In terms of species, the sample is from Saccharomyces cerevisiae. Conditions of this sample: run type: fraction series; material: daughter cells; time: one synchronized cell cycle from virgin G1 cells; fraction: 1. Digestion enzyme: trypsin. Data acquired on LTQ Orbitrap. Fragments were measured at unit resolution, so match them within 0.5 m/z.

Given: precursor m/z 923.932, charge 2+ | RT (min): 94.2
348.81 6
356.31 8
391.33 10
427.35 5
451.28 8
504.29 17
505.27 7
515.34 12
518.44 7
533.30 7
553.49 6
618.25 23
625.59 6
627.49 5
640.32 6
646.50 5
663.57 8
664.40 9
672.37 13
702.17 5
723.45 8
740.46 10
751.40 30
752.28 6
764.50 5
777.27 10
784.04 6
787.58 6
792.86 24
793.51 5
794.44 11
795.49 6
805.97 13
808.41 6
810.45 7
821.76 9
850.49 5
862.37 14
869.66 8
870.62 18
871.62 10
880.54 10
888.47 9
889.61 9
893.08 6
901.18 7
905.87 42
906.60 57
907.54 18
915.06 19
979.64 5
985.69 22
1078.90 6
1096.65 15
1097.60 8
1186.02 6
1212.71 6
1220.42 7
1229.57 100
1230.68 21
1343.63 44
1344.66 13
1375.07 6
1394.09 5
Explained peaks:
- 391.33: b3
- 504.29: b4
- 505.27: b4 13C
- 618.25: b5
- 663.57: y12-H2O++
- 672.37: y12++
- 740.46: y7-NH3
- 792.86: y14++
- 862.37: b7
- 870.62: y8
- 871.62: y8 13C
- 915.06: parent-H2O++
- 985.69: y9
- 1212.71: y11-NH3
- 1229.57: y11
- 1230.68: y11 13C
- 1343.63: y12
- 1344.66: y12 13C
Peptide matches:
  DFQINPFDLSNNSDSK(+6) (80%)
Observed mass: 1845.849 Da